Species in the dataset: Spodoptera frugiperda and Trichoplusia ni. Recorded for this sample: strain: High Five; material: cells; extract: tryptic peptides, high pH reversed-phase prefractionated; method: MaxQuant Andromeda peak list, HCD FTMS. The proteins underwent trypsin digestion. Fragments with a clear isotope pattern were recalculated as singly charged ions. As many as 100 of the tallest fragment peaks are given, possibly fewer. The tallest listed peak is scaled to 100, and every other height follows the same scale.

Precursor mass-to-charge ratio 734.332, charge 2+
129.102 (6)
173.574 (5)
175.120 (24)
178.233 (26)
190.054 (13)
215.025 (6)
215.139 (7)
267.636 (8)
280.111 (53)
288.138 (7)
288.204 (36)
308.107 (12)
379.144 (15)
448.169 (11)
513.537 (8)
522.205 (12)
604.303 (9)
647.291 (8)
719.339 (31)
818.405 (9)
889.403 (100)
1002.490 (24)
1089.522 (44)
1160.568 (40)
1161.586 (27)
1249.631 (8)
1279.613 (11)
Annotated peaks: 175.12 y1, 288.20 y2, 647.29 y5, 889.40 y8, 1002.49 y9, 1089.52 y10, 1160.57 y11, 308.11 b2, 379.14 b3, 448.17 b4-H2O, 280.11 a2
Rank 1: C[+57.0215]FASLGANDEDIR - 0.99
PTMs: carbamidomethylation on C1
Calculated mass: 1466.6460 Da
Intensity explained: 66%
Bond coverage: 7 of 12
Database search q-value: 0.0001
Observed mass: 1466.649 Da
Residues the ladder does not order: C1-F2, G6-N8, D9-D11